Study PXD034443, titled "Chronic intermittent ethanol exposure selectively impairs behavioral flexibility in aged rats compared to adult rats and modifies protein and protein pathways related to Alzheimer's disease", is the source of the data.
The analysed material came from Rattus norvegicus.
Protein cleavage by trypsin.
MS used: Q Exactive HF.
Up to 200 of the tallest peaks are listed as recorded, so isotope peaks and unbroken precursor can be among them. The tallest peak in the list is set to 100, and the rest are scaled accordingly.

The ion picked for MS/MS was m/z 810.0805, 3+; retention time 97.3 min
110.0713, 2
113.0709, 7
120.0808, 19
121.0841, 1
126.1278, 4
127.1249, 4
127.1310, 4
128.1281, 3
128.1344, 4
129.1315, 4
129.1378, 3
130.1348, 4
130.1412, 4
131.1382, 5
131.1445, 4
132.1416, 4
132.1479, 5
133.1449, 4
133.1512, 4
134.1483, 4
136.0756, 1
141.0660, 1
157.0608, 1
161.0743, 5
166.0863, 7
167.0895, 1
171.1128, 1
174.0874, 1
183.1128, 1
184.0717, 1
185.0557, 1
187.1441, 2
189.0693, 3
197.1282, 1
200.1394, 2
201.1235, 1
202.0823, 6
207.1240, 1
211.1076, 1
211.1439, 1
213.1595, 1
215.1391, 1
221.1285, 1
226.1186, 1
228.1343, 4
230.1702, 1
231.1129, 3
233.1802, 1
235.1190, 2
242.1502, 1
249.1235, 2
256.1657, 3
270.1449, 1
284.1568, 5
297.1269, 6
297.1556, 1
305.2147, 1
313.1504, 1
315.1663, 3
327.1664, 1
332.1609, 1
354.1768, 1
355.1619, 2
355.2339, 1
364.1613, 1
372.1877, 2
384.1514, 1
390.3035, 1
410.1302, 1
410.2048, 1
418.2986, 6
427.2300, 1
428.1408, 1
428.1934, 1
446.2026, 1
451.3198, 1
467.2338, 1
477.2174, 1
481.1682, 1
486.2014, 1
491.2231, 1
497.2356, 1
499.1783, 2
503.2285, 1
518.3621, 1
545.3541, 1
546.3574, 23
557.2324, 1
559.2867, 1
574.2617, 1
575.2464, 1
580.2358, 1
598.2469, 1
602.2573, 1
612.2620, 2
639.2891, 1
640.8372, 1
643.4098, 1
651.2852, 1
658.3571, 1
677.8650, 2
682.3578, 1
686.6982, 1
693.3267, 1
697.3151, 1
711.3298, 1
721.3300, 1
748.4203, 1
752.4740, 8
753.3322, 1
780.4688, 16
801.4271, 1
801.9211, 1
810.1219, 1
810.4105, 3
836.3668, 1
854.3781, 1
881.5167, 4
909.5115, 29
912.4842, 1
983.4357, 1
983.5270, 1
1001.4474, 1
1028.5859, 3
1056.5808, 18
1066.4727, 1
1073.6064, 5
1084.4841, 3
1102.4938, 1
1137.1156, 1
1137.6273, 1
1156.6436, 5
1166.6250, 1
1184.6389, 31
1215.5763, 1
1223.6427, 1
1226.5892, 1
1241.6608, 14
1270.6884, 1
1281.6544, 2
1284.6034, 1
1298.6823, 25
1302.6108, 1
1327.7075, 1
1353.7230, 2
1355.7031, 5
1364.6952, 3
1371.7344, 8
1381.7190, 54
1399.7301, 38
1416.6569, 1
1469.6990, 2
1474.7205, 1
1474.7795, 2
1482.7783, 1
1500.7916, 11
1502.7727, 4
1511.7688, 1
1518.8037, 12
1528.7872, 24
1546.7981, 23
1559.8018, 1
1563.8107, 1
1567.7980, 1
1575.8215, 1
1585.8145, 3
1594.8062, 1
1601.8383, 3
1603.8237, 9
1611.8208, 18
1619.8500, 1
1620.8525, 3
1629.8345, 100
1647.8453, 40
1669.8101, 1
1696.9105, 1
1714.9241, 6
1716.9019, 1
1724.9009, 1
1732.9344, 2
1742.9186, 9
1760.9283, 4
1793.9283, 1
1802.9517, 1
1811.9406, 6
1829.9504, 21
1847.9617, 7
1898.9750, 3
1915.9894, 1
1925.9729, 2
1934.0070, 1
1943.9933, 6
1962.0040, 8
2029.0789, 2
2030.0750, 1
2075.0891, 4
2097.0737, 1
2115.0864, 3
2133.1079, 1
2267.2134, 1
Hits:
* [+304.2071]-LQPHEFQGGTFTISNLGMF	99%
PTMs: a TMTpro tag on the N-terminus; Precursor error: -0.9 ppm; Matched intensity: 80%; Backbone bonds with an ion: 18 of 18; Protein: Dihydrolipoyllysine-residue acetyltransferase component of pyruvate dehydrogenase complex, mitochondrial (Dlat, P08461); Position in protein: 538-556; Observed mass: 2427.220 Da; Termini: one end was not made by the enzyme
Labelled peaks:
ion	m/z
imm H	110.0713
imm F	120.0808
imm F iso1	121.0841
reporter ion	126.1278
reporter ion	127.1249
reporter ion	127.1310
reporter ion	128.1281
reporter ion	128.1344
reporter ion	129.1315
reporter ion	129.1378
reporter ion	130.1348
reporter ion	130.1412
reporter ion	131.1382
reporter ion	131.1445
reporter ion	132.1416
reporter ion	132.1479
reporter ion	133.1449
reporter ion	133.1512
reporter ion	134.1483
internal GM-CO	161.0743
y1	166.0863
y1 iso1	167.0895
internal LG	171.1128
internal SN-CO	174.0874
internal IS-H2O	183.1128
internal SN-H2O	184.0717
internal TI-CO	187.1441
internal GM	189.0693
internal TI-H2O	197.1282
internal NL-CO	200.1394
internal IS	201.1235
internal SN	202.0823
internal PH-CO	207.1240
internal TI	215.1391
internal TF-CO	221.1285
internal QP	226.1186
internal NL	228.1343
internal TF-H2O	231.1129
internal PH	235.1190
internal TF	249.1235
y2	297.1269
internal ISN-H2O	297.1556
intact tag	305.2147
internal ISN	315.1663
internal PHE	364.1613
internal SNLG	372.1877
a1	390.3035
b1	418.2986
y4	467.2338
a2	518.3621
b2	546.3574
internal PHEFQ	639.2891
b9-H2O++	640.8372
b3	643.4098
y6-NH3	651.2852
a4	752.4740
b4	780.4688
a5	881.5167
b5	909.5115
a6	1028.5859
b6	1056.5808
a7	1156.6436
b7-H2O	1166.6250
b7	1184.6389
b8-H2O	1223.6427
y12-H2O	1226.5892
b8	1241.6608
a9	1270.6884
b9-NH3	1281.6544
b9	1298.6823
a10	1371.7344
b10-H2O	1381.7190
b10	1399.7301
a11	1518.8037
b11-H2O	1528.7872
b11	1546.7981
a12	1619.8500
b12-H2O	1629.8345
b12	1647.8453
a13	1732.9344
b13-H2O	1742.9186
b13	1760.9283
b14-H2O	1829.9504
b14	1847.9617
a15	1934.0070
b15-H2O	1943.9933
b15	1962.0040
b16	2075.0891
b17-NH3	2115.0864